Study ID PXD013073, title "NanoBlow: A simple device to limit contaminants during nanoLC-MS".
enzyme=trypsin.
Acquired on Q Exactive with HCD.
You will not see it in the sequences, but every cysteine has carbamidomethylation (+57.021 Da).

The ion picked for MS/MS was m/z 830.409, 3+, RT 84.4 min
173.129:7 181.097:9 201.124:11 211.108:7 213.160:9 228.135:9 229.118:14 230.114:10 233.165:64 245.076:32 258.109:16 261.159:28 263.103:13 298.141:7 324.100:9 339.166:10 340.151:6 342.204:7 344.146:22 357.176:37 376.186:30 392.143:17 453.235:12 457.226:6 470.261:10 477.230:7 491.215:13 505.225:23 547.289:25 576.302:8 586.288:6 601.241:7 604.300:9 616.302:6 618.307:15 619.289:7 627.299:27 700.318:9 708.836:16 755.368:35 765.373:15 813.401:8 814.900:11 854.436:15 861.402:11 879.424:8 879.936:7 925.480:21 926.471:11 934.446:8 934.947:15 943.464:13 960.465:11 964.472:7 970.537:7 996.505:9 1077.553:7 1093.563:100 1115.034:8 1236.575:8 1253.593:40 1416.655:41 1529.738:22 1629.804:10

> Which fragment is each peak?
y5 (618.307), y6 +H (755.368), y7 +V (854.436), y8 +A (925.480), y9 +A (996.505), y10 +P (1093.563), y10^2 (547.289), y11 +C (1253.593), y11^2 (627.299), y12 +Y (1416.655), y12^2 (708.836), y13 +I (1529.738), y13^2 (765.373), y14^2 +V (814.900), y15^2 +E (879.424), y16^2 +Q (943.464), y19^2 +DEV (1115.034), b2 +LF (261.159), b3 +D (376.186), b4 +E (505.225), b5 +V (604.300), b7 +QE (861.402), b8 +V (960.465), y11-NH3 (1236.575), y12-NH3^2 (700.318), y16-H2O^2 (934.446), y16-NH3^2 (934.947), b5-H2O (586.288), a2 (233.165), a5 (576.302), internal EV-CO (201.124), internal EV-H2O (211.108), internal VI (213.160), internal VQ (228.135), internal EV (229.118), internal QE-CO (230.114), internal DE (245.076), internal QE (258.109), internal FD (263.103), internal YC (324.100), internal EVQ-H2O (339.166), internal EVI (342.204), internal DEV (344.146), internal EVQ (357.176), internal FDE (392.143), internal QEVI (470.261), internal FDEV (491.215)

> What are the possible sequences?
1. LFDEVQEVIYCPAAVHNDLEK (99%)

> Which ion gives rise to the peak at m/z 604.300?
The ion at m/z 604.300 is b5, corresponding to the first 5 residues (LFDEV), charge 1+.

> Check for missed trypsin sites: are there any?
Missed sites: 0.

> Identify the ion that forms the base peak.
What appears at m/z 1093.563 is y10, namely the last 10 residues (PAAVHNDLEK), charge 1+.

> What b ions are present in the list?
b2, b3, b4, b5, b7 and b8.